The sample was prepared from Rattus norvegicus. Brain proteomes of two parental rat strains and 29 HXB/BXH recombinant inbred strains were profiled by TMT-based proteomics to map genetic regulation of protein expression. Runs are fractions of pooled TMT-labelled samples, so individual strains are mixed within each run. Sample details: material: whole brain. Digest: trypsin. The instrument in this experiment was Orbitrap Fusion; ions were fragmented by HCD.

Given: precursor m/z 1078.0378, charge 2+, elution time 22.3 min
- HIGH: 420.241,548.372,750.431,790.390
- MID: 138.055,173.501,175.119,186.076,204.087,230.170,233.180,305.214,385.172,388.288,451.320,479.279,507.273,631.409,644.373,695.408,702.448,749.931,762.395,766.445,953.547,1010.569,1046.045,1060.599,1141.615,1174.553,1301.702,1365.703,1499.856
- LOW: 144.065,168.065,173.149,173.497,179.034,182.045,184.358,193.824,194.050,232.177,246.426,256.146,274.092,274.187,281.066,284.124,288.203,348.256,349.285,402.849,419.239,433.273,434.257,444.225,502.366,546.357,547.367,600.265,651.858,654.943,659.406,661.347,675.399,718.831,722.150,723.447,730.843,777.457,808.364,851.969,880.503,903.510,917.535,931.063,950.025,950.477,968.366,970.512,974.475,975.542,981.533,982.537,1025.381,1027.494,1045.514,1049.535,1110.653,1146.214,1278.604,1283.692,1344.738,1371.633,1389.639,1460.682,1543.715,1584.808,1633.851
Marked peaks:
548.372,y2
790.390,b5
420.241,b1
507.273,b2
1046.045,p-64^2+
451.320,y1
631.409,y3-64
305.214,tag ion
762.395,a5
695.408,y3
1301.702,y10-64
479.279,a2
1174.553,b9
385.172,EPSA internal
702.448,y4-64
1365.703,y10
766.445,y4
974.475,b7
284.124,PGE internal
1460.682,b12
661.347,b4
1045.514,b8
982.537,y6 isotope
1584.808,y13-64
917.535,y6-64
981.533,y6
1543.715,b13-64
1027.494,b8-18
1389.639,b11
600.265,PSAESQ internal
1371.633,b11-18
Top hit: [TMTpro]-DSPGEPSAESQAM[Oxidation]PK[TMTpro] (probable)
PTMs: a TMTpro tag on the N-terminus, oxidation on M13 and a TMTpro tag on K15; Matched intensity: 53%; Cleavages seen: 11 of 14; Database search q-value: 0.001; Protein: Neurabin-1 (Ppp1r9a, O35867); Measured neutral mass: 2154.061 Da